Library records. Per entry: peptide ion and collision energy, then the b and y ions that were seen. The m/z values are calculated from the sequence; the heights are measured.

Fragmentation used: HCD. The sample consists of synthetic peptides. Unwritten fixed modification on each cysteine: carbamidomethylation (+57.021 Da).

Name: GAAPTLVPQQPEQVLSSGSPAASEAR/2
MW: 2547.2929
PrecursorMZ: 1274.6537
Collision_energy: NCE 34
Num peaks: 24
129.066 4 b2
175.119 22 y1
200.103 11 b3
246.156 28 y2
297.156 5 b4
375.199 6 y3
398.203 15 b5
462.231 18 y4
511.287 54 b6
533.268 14 y5
610.356 56 b7
701.358 44 y7
788.390 15 y8
845.411 29 y9
932.443 28 y10
963.526 5 b10
969.979 12 y19²⁺
1019.475 60 y11
1132.559 60 y12
1231.628 28 y13
1359.686 17 y14
1585.782 96 y16
1713.840 13 y17
1938.952 100 y19

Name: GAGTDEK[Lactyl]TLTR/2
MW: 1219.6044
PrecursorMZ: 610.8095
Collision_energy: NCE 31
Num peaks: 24
129.066 55 b2
175.119 38 y1
186.087 25 b3
276.167 44 y2
287.135 16 b4
345.711 4 y5²⁺
389.251 31 y3
402.162 6 b5
410.232 5 y6²⁺
467.746 7 y7²⁺
490.298 77 y4
518.269 7 y8²⁺
531.205 2 b6
546.780 5 y9²⁺
690.414 66 y5
731.321 1 b7
819.457 55 y6
832.368 1 b8
934.484 100 y7
945.452 1 b9
1035.532 16 y8
1046.500 1 b10
1092.553 40 y9
1163.590 1 y10

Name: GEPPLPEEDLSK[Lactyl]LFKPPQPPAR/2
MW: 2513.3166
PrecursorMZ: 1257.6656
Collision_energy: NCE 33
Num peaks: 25
175.119 7 y1
187.071 2 b2
284.124 7 b3
343.209 1 y3
381.177 7 b4
440.262 18 y4
494.261 5 b5
665.373 7 y6
762.426 100 y7
775.956 1 y13²⁺
890.521 13 y8
897.991 1 y15²⁺
964.426 1 b9
1011.039 12 y17²⁺
1037.589 14 y9
1077.510 3 b10
1116.107 4 y19²⁺
1150.673 10 y10
1164.634 51 y20²⁺
1350.789 5 y11
1437.821 7 y12
1477.742 3 b13
1550.905 8 y13
1665.932 4 y14
1794.975 3 y15

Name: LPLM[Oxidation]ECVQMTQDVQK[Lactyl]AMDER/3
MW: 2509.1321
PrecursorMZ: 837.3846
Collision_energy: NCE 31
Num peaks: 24
175.119 76 y1
211.144 14 b2
304.162 98 y2
311.137 4 y5²⁺
324.228 13 b3
411.195 12 y6²⁺
419.188 42 y3
471.264 28 b4
475.224 14 y7²⁺
550.229 64 y4
582.272 4 y9²⁺
600.306 14 b5
621.266 100 y5
646.301 4 y10²⁺
762.345 12 y12²⁺
821.382 99 y6
859.405 8 b7
949.441 71 y7
1048.509 18 y8
1163.536 20 y9
1199.031 4 y19²⁺
1291.595 21 y10
1347.611 6 b11
1392.642 4 y11